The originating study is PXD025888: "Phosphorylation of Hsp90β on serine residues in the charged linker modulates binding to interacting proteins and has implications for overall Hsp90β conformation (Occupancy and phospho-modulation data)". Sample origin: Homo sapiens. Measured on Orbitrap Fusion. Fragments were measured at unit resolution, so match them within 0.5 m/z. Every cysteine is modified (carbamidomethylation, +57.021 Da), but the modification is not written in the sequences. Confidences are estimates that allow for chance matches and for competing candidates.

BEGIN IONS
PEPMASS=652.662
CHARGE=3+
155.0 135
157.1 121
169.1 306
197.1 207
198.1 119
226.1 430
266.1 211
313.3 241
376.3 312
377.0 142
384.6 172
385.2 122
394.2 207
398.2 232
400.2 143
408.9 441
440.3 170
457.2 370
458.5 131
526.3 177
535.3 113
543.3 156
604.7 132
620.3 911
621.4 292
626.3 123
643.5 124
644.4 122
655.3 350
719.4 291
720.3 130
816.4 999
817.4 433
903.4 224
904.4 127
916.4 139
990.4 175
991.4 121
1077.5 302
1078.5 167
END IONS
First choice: FIHQQPQSSSPVYGSSAK[+8.0142], 99%
Modifications: a heavy SILAC label on K18
Theoretical neutral mass: 1954.9628 Da
Explained intensity: 72%
Cleavages seen: 14 of 17
Protein's organism: Homo sapiens
Measured neutral mass: 1954.964 Da
Annotated peaks: 155.0 y1 +K[+8.0142], 226.1 y2 +A, 313.3 y3 +S, 157.1 y3++, 400.2 y4 +S, 457.2 y5 +G, 620.3 y6 +Y, 719.4 y7 +V, 816.4 y8 +P, 408.9 y8++, 903.4 y9 +S, 990.4 y10 +S, 1077.5 y11 +S, 398.2 b3 +FIH, 526.3 b4 +Q, 376.3 b6++ +QP, 440.3 b7++ +Q, 626.3 a5, 621.4 y6 isotope, 720.3 y7 isotope, 817.4 y8 isotope, 904.4 y9 isotope, 991.4 y10 isotope, 1078.5 y11 isotope